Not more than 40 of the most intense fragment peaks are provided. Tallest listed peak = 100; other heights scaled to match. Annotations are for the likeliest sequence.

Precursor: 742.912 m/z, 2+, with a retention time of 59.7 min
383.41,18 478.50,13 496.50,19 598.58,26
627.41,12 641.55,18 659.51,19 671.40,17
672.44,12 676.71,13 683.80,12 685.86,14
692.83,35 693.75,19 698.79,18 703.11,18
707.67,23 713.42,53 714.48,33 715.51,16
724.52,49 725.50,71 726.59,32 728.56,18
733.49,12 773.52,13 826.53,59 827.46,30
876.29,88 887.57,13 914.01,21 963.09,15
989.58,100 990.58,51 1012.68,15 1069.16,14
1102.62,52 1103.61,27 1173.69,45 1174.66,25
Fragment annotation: 598.58 is y4; 713.42 is y5; 826.53 is y6; 989.58 is y7; 1102.62 is y8; 1173.69 is y9; 692.83 is y11(2+); 383.41 is b4; 496.50 is b5; 659.51 is b6; 887.57 is b8; 478.50 is b5-18; 641.55 is b6-18; 827.46 is y6 isotope; 990.58 is y7 isotope; 1103.61 is y8 isotope; 1174.66 is y9 isotope
Possible sequences:
- TPIALYLDFLYR (0.99)
Molecular formula: C73H109N15O18
Intensity explained: 52%
Backbone bonds with an ion: 7 of 11
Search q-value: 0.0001
Species: Chlamydomonas reinhardtii
Precursor neutral mass: 1483.809 Da

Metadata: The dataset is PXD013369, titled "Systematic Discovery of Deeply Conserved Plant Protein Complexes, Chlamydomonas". Organism of origin: Chlamydomonas reinhardtii. Sample conditions: run type: fraction series; material: whole cells; fraction: 50. Peptides were generated by digestion with trypsin. Fragmentation mode: CID. Fragment m/z values are accurate only to about 0.5.